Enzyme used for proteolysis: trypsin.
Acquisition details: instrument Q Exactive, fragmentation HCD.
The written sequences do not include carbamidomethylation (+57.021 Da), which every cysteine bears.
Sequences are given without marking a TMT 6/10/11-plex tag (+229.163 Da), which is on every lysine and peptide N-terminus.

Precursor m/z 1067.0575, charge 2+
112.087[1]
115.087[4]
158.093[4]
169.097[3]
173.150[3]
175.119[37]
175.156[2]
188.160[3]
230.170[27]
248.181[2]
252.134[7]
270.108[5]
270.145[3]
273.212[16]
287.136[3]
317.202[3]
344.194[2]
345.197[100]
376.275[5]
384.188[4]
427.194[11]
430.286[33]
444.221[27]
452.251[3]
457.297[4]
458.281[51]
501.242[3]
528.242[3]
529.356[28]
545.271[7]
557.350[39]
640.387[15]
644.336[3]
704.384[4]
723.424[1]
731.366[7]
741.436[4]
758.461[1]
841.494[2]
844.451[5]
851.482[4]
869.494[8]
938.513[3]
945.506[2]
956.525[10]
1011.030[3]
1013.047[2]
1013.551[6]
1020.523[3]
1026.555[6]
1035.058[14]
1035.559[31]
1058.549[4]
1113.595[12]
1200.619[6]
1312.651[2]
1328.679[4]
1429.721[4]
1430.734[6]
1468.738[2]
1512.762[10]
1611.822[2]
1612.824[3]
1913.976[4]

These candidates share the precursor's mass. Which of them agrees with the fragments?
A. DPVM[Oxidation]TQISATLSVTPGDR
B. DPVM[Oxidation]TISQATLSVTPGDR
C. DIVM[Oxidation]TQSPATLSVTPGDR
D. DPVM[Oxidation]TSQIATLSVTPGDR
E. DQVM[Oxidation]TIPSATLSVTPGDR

It is C, DIVM[Oxidation]TQSPATLSVTPGDR.

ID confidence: 99%
Labelled peaks: 175.12 (y1) | 444.22 (y4) | 545.27 (y5) | 644.34 (y6) | 731.37 (y7) | 844.45 (y8) | 945.51 (y9) | 1113.60 (y11) | 1200.62 (y12) | 1328.68 (y13) | 1429.72 (y14) | 345.20 (b1) | 458.28 (b2) | 557.35 (b3) | 704.38 (b4) | 1020.52 (b7) | 158.09 (y1-17) | 427.19 (y4-17) | 528.24 (y5-17) | 1512.76 (y15-64) | 640.39 (b4-64) | 741.44 (b5-64) | 869.49 (b6-64) | 956.53 (b7-64) | 317.20 (a1) | 430.29 (a2) | 529.36 (a3) | 1035.06 (prec-64(2+)) | 1058.55 (prec-17(2+)) | 169.10 (PA internal) | 252.13 (PAT-18 internal) | 270.11 (PGD internal) | 270.15 (PAT internal) | 384.19 (QSPA internal) | 112.09 (imm(R-17)) | 230.17 (cleaved tag) | 1035.56 (prec-64(2+)+i) | 1430.73 (y14+i)